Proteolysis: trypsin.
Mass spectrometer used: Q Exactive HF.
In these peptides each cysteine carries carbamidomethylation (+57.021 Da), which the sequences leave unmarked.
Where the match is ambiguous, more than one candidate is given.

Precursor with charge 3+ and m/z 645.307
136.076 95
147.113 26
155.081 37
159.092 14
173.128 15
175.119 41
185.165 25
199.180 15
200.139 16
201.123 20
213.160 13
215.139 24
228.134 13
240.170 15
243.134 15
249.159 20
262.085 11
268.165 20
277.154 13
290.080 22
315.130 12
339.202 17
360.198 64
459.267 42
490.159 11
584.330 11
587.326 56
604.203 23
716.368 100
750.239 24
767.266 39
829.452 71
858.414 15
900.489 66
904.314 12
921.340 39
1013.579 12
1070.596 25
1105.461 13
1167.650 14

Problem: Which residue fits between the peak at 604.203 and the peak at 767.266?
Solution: Spacing 163.063 -> tyrosine (Y), residue mass 163.063.

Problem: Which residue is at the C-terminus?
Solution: Arginine, symbol R.

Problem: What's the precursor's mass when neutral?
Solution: 1932.899 Da [(m/z − 1.00728) × 3].

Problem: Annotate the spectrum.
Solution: 175.119 y_1, 360.198 y_3, 459.267 y_4, 587.326 y_5, 716.368 y_6, 829.452 y_7, 900.489 y_8, 1013.579 y_9, 1070.596 y_10, 1167.650 y_11, 584.330 y_11(2+), 290.080 b_2, 490.159 b_4, 604.203 b_5, 767.266 b_6, 921.340 b_8, 1105.461 b_10, 750.239 b_6-NH3, 904.314 b_8-NH3, 262.085 a_2, 155.081 int(PG), 200.139 int(QV-CO), 215.139 int(LE-CO), 228.134 int(QV), 243.134 int(LE), 268.165 int(PGL), 315.130 int(AEN), 339.202 int(PGLA), 136.076 immonium Y

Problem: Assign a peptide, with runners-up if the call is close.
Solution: CEAENYPGLALEQVGQR (confidence 0.99)

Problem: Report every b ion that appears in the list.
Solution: b2, b4, b5, b6, b8 and b10.

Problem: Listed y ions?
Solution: y1, y3, y4, y5, y6, y7, y8, y9, y10 and y11.